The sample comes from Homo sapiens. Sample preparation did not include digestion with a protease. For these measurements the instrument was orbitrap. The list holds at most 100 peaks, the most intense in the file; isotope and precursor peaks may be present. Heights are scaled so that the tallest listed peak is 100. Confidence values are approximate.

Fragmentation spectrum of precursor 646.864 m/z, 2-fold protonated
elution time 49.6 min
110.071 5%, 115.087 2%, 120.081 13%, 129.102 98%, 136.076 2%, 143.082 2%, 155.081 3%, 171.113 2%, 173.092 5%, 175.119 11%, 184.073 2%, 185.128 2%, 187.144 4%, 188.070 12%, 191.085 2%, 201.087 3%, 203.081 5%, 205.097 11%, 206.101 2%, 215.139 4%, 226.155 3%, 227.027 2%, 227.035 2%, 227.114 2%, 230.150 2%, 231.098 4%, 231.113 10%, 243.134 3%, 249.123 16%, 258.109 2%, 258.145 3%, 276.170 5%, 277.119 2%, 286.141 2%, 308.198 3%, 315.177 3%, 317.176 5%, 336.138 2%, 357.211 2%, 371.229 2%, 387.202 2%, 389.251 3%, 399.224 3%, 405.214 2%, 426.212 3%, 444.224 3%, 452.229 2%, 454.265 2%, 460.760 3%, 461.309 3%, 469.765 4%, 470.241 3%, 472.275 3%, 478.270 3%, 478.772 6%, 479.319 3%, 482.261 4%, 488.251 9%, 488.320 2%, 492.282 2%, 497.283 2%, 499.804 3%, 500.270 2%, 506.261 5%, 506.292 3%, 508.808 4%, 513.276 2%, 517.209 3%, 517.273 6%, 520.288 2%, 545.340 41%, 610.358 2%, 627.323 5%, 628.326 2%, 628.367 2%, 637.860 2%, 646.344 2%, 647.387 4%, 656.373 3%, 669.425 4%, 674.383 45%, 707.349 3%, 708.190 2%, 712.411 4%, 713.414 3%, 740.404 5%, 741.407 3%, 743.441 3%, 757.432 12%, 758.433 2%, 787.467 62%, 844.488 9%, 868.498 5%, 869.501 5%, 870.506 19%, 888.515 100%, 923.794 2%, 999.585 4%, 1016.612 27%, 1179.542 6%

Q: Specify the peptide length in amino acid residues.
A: The peptide has 11 residues.

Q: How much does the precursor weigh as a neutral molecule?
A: With 1.00728 as the proton mass, (m/z − 1.00728) × 2 = 1291.713 Da.

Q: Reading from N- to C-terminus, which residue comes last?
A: R (arginine).

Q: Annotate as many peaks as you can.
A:
- 175.119: y1 +R
- 276.170: y2 +T
- 389.251: y3 +I
- 488.320: y4 +V
- 545.340: y5 +G
- 674.383: y6 +E
- 787.467: y7 +L
- 888.515: y8 +T
- 1016.612: y9 +K
- 508.808: y9^2+
- 277.119: b2 +EF
- 405.214: b3 +K
- 506.261: b4 +T
- 656.373: y6-18
- 870.506: y8-18
- 999.585: y9-17
- 499.804: y9-18^2+
- 387.202: b3-18
- 488.251: b4-18
- 249.123: a2
- 637.860: prec-18^2+
- 187.144: internal-TL-28
- 215.139: internal-TL
- 230.150: internal-KT
- 243.134: internal-LE
- 286.141: internal-EGV
- 371.229: internal-GVIT
- 399.224: internal-LEGV
- 472.275: internal-KTLE
- 120.081: imm F

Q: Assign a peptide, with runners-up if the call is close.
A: EFKTLEGVITR
Conf.: 0.99
Looks chimeric with: AEGVRNIKSMW (2+, m/z 645.84): b2 201.087, y1 205.097, b3 258.109, y2 336.138, b5 513.276, b6 627.323, b7 740.404, b8 868.498